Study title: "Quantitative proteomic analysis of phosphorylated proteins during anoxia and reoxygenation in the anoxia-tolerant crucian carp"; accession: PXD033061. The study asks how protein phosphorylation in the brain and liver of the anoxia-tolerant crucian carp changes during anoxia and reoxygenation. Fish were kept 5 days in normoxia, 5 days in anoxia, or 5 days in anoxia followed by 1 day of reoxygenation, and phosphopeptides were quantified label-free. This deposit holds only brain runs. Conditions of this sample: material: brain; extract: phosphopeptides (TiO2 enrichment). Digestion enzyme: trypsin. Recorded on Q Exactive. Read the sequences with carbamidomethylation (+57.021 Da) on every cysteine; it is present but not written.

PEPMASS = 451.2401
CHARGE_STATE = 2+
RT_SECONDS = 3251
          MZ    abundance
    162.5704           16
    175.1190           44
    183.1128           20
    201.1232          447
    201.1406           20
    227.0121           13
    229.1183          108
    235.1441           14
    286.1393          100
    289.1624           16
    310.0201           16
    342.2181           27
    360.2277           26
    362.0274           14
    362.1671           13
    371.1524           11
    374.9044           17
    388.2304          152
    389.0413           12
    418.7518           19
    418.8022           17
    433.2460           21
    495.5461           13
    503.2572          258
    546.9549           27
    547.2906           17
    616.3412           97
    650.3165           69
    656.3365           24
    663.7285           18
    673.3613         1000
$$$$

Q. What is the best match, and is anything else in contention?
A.
#1 DLGLDVNR (firm, 99%)

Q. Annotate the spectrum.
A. 175.12 y1 | 201.12 a2 | 229.12 b2 | 286.14 b3 | 289.16 y2 | 388.23 y3 | 503.26 y4 | 616.34 y5 | 656.34 y6-NH3 | 673.36 y6

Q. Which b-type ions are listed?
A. b2 and b3.

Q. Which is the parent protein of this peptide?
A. Protocadherin beta-15-like (LOC113113629, A0A6P6QQI2, Carassius auratus), residues 38 to 45 (shared; other genes: 1).